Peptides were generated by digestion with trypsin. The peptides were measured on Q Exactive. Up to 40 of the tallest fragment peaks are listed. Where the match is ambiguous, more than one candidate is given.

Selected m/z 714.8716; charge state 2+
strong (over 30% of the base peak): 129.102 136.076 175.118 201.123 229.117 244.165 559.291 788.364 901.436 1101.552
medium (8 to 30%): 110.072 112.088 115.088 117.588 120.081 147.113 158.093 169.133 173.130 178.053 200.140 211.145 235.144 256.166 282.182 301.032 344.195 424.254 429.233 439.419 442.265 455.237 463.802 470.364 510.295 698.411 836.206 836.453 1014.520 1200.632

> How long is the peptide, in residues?
13 amino acid residues.

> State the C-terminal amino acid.
Arginine, i.e. R.

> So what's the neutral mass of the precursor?
Result 1427.729 Da; calc: (m/z − 1.00728) × 2.

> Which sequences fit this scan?
VEVSLLNDGQQAR (0.99)

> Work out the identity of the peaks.
* 175.118 = y1
* 229.117 = b2
* 201.123 = a2
* 559.291 = y5
* 788.364 = y7
* 901.436 = y8
* 1101.552 = y10
* 158.093 = y1-NH3
* 1014.520 = y9
* 429.233 = EVSL internal
* 112.088 = R-NH3 immonium
* 510.295 = b5-H2O
* 1200.632 = y11

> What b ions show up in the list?
b2.

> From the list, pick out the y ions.
y1, y5, y7, y8, y9, y10 and y11.

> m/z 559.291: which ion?
m/z 559.291 represents y5, namely the last 5 residues (GQQAR), charge 1+.

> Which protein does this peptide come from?
histidine kinase (cztS, A0A0K2G7R8), residues 378 to 390.